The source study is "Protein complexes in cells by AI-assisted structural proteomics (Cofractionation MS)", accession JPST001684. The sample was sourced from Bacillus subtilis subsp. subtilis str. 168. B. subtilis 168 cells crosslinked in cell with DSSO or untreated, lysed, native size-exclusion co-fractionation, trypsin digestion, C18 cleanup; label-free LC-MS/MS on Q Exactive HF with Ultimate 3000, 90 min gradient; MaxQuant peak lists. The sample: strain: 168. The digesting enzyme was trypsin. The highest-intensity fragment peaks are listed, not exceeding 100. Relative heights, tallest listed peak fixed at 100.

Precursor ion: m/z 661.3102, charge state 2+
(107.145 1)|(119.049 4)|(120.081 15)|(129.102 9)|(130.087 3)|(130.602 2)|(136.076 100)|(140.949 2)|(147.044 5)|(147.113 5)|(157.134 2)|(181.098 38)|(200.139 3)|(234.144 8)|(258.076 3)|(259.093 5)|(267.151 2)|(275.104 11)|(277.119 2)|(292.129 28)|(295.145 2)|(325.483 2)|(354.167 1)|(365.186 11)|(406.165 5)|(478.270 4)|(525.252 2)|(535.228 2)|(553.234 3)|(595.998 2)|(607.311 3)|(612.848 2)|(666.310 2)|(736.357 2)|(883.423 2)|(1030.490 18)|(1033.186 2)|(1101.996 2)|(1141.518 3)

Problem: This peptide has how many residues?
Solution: Its length is 10 residues.

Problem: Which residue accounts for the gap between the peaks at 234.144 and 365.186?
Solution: The spacing of 131.042 matches methionine (M), whose residue mass is 131.040.

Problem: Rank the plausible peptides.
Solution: YQFFEEIMSK
Match confidence: 99%

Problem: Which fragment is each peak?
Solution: 120.081 = Imm-F; 129.102 = y1-18; 130.087 = y1-17; 136.076 = Imm-Y; 147.113 = y1; 234.144 = y2; 259.093 = internal EE; 267.151 = internal FF-28; 275.104 = b2-17; 277.119 = internal FE; 292.129 = b2; 295.145 = internal FF; 365.186 = y3; 478.270 = y4; 553.234 = internal FFEE; 607.311 = y5; 736.357 = y6; 883.423 = y7; 1030.490 = y8; 1141.518 = y9-17

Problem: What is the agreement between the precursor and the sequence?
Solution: The calculated m/z is 661.3103, so the error is -0.1 ppm.

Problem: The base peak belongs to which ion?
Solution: m/z 136.076 is due to Imm-Y, that is, the immonium ion of tyrosine.

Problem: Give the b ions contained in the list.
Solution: b2.